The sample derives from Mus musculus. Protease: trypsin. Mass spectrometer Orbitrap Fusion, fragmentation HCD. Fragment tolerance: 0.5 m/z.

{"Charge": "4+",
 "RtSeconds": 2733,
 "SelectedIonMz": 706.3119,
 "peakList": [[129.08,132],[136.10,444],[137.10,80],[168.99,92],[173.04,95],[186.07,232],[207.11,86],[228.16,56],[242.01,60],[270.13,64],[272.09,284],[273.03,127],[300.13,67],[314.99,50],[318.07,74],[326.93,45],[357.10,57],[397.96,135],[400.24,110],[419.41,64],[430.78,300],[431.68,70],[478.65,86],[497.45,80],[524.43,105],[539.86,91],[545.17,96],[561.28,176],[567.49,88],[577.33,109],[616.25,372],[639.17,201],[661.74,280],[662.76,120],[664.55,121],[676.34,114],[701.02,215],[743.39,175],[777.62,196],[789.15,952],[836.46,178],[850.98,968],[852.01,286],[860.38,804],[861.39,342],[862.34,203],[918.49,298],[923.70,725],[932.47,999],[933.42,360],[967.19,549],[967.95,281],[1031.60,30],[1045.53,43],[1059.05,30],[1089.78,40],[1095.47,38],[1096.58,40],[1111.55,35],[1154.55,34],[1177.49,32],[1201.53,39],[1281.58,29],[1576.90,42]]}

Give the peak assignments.
272.09,y(2)+
561.28,y(5)+
676.34,y(6)+
860.38,y(8)+
430.78,y(8)++
577.33,b(4)+
539.86,b(8)++
661.74,b(10)++
743.39,b(11)++
850.98,b(13)++
932.47,b(14)++
923.70,b(14)-H2O++
1201.53,b(20)-H2O++
129.08,a(1)+
136.10,imm(Y)
861.39,y(8)+ 13C

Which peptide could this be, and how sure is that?
RYEQSEEREDYSQYVPSDGTMPR, confident, 99%